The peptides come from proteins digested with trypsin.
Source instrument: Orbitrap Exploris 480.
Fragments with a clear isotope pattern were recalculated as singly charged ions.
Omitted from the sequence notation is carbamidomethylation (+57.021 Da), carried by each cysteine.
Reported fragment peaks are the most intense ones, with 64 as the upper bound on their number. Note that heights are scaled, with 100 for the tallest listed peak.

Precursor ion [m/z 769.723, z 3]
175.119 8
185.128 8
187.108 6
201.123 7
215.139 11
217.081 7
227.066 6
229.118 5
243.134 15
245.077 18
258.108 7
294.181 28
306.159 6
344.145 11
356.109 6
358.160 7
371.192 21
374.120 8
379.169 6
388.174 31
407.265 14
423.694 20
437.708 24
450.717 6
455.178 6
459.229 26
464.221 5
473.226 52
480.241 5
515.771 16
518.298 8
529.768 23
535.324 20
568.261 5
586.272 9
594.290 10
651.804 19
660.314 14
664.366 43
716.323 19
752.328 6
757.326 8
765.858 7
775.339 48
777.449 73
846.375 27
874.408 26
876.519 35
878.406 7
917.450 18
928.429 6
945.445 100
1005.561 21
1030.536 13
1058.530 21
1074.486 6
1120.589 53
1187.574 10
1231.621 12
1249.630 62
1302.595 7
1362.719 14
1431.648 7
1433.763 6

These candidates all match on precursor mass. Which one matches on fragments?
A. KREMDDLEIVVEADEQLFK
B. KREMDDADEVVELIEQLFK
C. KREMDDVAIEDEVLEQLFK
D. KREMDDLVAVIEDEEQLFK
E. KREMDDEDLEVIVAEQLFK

C: KREMDDVAIEDEVLEQLFK.

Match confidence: near certain, 99%
Peaks accounted for: 294.181: y2 +FK | 407.265: y3 +L | 535.324: y4 +Q | 664.366: y5 +E | 777.449: y6 +L | 876.519: y7 +V | 1005.561: y8 +E | 1120.589: y9 +D | 1249.630: y10 +E | 1362.719: y11 +I | 1433.763: y12 +A | 660.314: b5 | 775.339: b6 +D | 388.174: b6++ | 874.408: b7 +V | 437.708: b7++ | 945.445: b8 +A | 473.226: b8++ | 1058.530: b9 +I | 529.768: b9++ | 1187.574: b10 +E | 594.290: b10++ | 1302.595: b11 +D | 651.804: b11++ | 1431.648: b12 +E | 716.323: b12++ | 765.858: b13++ +V | 518.298: y4-NH3 | 1231.621: y10-H2O | 757.326: b6-H2O | 379.169: b6-H2O++ | 464.221: b8-H2O++ | 878.406: b15-NH3++ | 917.450: a8 | 1030.536: a9 | 185.128: internal-AI | 201.123: internal-EV-CO | 215.139: internal-IE-CO | 217.081: internal-ED-CO | 227.066: internal-ED-H2O | 229.118: internal-EV | 243.134: internal-IE | 245.077: internal-ED | 258.108: internal-EQ | 344.145: internal-DEV | 356.109: internal-EDE-H2O | 358.160: internal-IED | 371.192: internal-LEQ | 374.120: internal-EDE